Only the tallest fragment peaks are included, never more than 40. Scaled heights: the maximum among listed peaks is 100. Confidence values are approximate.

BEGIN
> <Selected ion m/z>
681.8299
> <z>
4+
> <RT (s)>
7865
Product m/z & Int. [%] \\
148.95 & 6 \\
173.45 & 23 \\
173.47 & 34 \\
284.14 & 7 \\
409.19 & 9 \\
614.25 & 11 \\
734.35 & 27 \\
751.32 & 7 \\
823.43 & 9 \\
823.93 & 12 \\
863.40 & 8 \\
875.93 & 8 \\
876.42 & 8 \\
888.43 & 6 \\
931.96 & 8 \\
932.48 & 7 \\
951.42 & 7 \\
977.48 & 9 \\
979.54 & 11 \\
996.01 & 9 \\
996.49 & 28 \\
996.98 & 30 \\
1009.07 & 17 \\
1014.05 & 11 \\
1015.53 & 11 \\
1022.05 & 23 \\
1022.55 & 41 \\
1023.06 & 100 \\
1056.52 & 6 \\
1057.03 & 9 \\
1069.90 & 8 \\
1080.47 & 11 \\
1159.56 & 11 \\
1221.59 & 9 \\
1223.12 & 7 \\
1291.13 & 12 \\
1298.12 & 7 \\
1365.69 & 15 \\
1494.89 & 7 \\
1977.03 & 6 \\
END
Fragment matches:
* 409.19 = z3 +DYK
* 734.35 = z6 +EPV
* 863.40 = z7 +E
* 823.43 = z15++
* 1056.52 = z19++
* 1221.59 = z22++ +SNE
* 284.14 = c2 +EH
* 614.25 = c5 +SNE
* 751.32 = c6 +H
* 951.42 = c8 +VT
* 1080.47 = c9 +E
* 931.96 = c17++
* 996.49 = c18++ +E
* 1298.12 = c23++
* 977.48 = z8+H
* 823.93 = z15++ isotope
Best candidate: EHSNEHVTESVADLLALEEPVDYK (90%)
Formula: C118H182N30O44 | Calculated mass: 2723.2926 Da | Mass error: -0.8 ppm | Bond coverage: 9 of 23 | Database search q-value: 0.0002 | Protein's organism: Mus musculus | Order taken from the database: E1-H2, S3-E5, V7-T8, S10-L17, E19-V21, D22-Y23

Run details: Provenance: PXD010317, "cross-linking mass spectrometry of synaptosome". The sample comes from Mus musculus. Sample conditions: run type: fraction series; strain: C57BL/6; material: hippocampus; extract: synaptosome fraction; treatment: DSSO cross-linking; fraction: SCX fraction 19. Protease used: trypsin. The spectra come from LTQ Orbitrap Elite, and fragmentation was by ETD.